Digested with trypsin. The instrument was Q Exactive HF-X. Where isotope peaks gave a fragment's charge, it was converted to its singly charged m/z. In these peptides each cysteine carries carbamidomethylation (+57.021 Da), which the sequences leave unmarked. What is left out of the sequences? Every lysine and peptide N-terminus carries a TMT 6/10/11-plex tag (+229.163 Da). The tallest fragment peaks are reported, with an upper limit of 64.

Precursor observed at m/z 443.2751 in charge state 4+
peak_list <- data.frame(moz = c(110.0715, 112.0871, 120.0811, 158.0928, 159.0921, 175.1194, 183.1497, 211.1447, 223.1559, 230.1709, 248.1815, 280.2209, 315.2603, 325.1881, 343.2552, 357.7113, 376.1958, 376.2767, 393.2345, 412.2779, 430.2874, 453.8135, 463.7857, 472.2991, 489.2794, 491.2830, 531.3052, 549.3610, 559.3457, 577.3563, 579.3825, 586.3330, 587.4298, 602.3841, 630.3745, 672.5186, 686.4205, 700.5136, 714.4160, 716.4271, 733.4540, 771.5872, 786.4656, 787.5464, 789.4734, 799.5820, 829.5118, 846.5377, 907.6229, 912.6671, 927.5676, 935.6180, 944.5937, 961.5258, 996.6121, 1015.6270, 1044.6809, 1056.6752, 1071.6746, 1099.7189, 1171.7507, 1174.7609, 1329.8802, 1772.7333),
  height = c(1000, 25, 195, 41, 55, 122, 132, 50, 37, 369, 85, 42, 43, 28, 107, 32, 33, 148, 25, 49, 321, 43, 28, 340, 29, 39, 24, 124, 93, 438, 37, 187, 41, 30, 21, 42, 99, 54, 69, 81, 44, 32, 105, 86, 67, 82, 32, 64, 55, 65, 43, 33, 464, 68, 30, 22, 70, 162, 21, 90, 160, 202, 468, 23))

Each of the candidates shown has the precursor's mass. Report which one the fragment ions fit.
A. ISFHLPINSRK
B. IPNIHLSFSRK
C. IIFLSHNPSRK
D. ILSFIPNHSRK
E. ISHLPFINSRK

(A)
The number of matched b and y ions is 10 for A, 3 for B, 3 for C, 3 for D and 7 for E.

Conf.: 99%
Peak labels: 110.0715 imm(H), 112.0871 imm(R-NH3), 120.0811 imm(F), 183.1497 internal LP-CO, 211.1447 internal LP, 230.1709 cleaved tag, 315.2603 a1, 325.1881 internal PIN, 343.2552 b1, 357.7113 b4++, 376.2767 y1, 412.2779 b2-H2O, 430.2874 b2, 463.7857 y6-NH3++, 472.2991 y6++, 549.3610 a3, 559.3457 b3-H2O, 577.3563 b3, 602.3841 y3-NH3, 686.4205 a4, 714.4160 b4, 716.4271 y4-NH3, 733.4540 y4, 829.5118 y5-NH3, 846.5377 y5, 1056.6752 y7